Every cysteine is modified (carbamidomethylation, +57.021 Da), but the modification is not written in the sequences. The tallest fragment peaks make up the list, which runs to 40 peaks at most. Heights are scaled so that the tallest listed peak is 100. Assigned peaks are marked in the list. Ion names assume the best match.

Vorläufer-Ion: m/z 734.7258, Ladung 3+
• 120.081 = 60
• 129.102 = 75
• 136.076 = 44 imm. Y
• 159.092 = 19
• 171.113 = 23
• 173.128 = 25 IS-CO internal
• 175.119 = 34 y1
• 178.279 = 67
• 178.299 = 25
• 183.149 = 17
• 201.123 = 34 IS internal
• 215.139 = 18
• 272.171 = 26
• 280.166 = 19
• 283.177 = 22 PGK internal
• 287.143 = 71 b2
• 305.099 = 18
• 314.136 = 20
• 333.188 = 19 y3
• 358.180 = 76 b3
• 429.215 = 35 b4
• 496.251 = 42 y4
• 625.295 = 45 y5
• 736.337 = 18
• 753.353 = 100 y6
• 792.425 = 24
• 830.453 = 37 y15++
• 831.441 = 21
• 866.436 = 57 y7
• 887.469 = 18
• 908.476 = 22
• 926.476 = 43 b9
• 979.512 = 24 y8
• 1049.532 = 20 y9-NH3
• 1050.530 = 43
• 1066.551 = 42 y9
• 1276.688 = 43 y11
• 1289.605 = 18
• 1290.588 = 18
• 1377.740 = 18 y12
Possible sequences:
1. [+42.0106]-MLAANPGKTPISLLQEYGTR (confidence 0.99)
Elemental formula: C97H160N26O30S; Mass error: +1.9 ppm; Backbone bonds with an ion: 14 of 19; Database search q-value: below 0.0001; Species: Mus musculus

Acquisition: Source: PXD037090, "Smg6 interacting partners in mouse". The sample comes from Mus musculus. Conditions of this sample: material: chromatoid body from testis; genotype: control (Smg6 floxed, Ngn3-Cre negative); extract: DDX4 immunoprecipitation (chromatoid body isolation). Digest: trypsin. Precursors were fragmented using HCD; instrument: LTQ Orbitrap Elite.